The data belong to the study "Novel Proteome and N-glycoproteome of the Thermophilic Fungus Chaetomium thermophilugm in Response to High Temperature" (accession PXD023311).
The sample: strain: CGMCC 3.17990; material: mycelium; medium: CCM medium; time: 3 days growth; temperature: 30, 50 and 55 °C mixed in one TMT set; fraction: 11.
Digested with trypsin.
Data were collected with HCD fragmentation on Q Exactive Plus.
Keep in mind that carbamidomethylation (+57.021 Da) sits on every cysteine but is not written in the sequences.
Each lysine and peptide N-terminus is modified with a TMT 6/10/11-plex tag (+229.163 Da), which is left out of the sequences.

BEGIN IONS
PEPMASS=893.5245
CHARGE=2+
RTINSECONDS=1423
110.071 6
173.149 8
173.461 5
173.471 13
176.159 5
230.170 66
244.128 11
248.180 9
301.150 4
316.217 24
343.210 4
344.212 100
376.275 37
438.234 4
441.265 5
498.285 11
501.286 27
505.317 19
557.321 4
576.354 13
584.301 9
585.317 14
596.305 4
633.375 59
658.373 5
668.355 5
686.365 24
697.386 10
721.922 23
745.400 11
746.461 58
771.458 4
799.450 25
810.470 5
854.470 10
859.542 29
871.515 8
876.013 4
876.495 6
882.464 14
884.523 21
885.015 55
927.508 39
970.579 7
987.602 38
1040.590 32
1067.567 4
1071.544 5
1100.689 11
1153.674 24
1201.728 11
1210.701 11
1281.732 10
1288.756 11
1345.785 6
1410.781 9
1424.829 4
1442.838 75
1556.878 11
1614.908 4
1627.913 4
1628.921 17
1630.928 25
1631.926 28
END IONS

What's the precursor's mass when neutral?
From (m/z − 1.00728) × 2 we get 1785.034 Da.

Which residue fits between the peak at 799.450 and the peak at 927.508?
The interval measures 128.058 and matches glutamine (Q), residue mass 128.059.

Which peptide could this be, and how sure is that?
1. NPGSTIQILGAEK (high, 99%)

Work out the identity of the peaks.
376.275 y1; 505.317 y2; 576.354 y3; 633.375 y4; 746.461 y5; 859.542 y6; 987.602 y7; 1100.689 y8; 1201.728 y9; 1288.756 y10; 1345.785 y11; 1442.838 y12; 721.922 y12++; 344.212 b1; 441.265 b2; 498.285 b3; 585.317 b4; 686.365 b5; 799.450 b6; 927.508 b7; 1040.590 b8; 1153.674 b9; 1210.701 b10; 1281.732 b11; 1410.781 b12; 970.579 y7-NH3; 1424.829 y12-H2O; 668.355 b5-H2O; 316.217 a1; 557.321 a4; 658.373 a5; 771.458 a6; 884.523 prec-H2O++; 885.015 prec-NH3++; 584.301 int. PGSTIQ; 230.170 cleaved tag

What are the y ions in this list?
y1, y2, y3, y4, y5, y6, y7, y8, y9, y10, y11 and y12.

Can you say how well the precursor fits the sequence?
Calc. m/z 893.5274, error -3.2 ppm.

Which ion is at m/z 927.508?
The peak at m/z 927.508 is assigned to b7, which represents the first 7 residues (NPGSTIQ), charge 1+.

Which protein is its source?
Nucleolar protein 58 (CTHT_0006520, G0RYF6, Chaetomium thermophilum), residues 314 to 326.